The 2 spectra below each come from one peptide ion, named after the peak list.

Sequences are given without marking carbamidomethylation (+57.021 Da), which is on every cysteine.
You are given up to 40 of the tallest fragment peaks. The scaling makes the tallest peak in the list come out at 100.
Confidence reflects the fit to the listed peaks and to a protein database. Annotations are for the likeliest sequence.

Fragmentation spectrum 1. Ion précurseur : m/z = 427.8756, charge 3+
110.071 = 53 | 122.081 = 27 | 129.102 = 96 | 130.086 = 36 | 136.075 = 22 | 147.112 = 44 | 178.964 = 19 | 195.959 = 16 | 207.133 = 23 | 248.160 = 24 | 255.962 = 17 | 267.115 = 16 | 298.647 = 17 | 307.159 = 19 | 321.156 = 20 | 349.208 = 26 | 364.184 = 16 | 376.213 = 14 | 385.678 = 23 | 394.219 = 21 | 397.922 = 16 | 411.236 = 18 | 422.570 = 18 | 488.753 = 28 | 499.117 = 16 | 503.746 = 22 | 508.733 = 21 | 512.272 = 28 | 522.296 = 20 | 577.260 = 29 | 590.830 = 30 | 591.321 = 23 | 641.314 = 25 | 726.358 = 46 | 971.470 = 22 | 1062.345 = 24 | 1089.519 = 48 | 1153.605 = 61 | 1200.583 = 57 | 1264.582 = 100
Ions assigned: 147.112 y1 +K; 248.160 y2 +T; 349.208 y3 +T; 512.272 y4 +Y; 503.746 y8++; 577.260 y9++ +M(ox); 641.314 b5; 321.156 b5++; 385.678 b6++ +E; 129.102 y1-H2O; 130.086 y1-NH3; 1089.519 y9-CH4SO; 508.733 b8-H2O++; 110.071 imm H; 136.075 imm Y
Best candidate: KM(ox)LDHEYTTK
Probability correct: 0.99
Elemental formula: C55H88N14O19S | Calculated monoisotopic mass: 1280.6071 Da | Bond coverage: 7 of 9 | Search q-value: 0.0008 | Taxon: Homo sapiens

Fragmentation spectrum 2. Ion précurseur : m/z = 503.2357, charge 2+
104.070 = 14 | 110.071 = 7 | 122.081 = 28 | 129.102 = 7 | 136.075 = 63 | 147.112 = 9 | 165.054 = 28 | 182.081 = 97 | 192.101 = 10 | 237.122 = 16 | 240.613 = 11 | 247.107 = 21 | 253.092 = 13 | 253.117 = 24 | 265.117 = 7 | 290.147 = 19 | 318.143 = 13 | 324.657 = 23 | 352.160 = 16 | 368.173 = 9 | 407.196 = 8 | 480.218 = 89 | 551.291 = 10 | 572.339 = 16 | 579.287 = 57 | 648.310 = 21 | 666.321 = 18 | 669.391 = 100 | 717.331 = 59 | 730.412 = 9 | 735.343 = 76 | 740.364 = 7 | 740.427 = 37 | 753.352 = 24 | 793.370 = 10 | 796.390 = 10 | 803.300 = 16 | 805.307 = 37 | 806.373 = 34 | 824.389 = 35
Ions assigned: 182.081 y1 +Y; 253.117 y2 +A; 253.092 b2 +HD; 352.160 b3 +V; 480.218 b4 +Q; 240.613 b4++; 579.287 b5 +V; 290.147 b5++; 666.321 b6 +S; 753.352 b7 +S; 824.389 b8 +A; 648.310 b6-H2O; 324.657 b6-H2O++; 735.343 b7-H2O; 368.173 b7-H2O++; 806.373 b8-H2O; 551.291 a5; 796.390 a8; 110.071 imm H; 136.075 imm Y
Best candidate: HDVQVSSAY
Probability correct: 0.99
Elemental formula: C43H64N12O16 | Calculated monoisotopic mass: 1004.4563 Da | Bond coverage: 7 of 8 | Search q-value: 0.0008 | Taxon: Homo sapiens

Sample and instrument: The sample comes from Homo sapiens. No digest: the peptides were measured without adding a protease. The spectra were recorded on Orbitrap Fusion Lumos.